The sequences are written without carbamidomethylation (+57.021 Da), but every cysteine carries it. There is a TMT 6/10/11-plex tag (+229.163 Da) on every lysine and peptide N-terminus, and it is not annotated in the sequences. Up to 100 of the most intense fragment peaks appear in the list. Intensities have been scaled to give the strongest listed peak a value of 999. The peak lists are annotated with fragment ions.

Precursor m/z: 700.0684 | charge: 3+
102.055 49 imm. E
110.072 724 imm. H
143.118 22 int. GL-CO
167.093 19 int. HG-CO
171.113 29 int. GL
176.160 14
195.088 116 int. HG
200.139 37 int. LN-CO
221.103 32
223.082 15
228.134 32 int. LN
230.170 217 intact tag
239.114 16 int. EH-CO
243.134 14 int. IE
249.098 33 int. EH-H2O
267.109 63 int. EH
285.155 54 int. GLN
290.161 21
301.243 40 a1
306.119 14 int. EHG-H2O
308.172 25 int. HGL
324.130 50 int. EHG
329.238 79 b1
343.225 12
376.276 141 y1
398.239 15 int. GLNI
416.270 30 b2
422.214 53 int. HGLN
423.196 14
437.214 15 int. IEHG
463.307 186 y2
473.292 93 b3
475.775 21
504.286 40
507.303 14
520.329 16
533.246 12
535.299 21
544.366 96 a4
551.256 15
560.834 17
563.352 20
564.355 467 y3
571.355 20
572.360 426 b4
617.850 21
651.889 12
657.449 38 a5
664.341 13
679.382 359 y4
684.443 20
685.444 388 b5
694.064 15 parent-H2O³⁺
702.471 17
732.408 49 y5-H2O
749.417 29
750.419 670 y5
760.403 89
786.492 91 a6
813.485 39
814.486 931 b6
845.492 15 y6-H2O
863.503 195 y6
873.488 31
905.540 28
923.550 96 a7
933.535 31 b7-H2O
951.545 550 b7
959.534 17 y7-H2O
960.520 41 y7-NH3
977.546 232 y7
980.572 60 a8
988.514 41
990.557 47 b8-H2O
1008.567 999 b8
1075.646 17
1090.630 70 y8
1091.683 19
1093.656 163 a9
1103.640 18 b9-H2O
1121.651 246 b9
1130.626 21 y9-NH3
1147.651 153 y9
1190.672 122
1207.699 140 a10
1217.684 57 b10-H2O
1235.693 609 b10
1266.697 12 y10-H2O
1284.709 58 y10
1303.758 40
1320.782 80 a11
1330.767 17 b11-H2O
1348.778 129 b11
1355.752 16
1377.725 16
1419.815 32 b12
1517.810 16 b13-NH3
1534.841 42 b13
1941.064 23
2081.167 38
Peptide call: VSGVIEHGLNIADTSK, 0.99
Modified residues: only the fixed ones | Formula: C86[13C]8H158N22[15N]2O29 | Calculated monoisotopic mass: 2097.1836 Da | Matched intensity: 91% | Backbone bonds with an ion: 15 of 15 | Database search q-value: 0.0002 | Measured neutral mass: 2097.183 Da

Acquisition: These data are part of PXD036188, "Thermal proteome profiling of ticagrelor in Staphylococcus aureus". The sample derives from Staphylococcus aureus. Sample conditions: tmt mix: ticagrelor doses and temperatures (2D thermal proteome profiling). Digestion was done with trypsin. Measured on Q Exactive.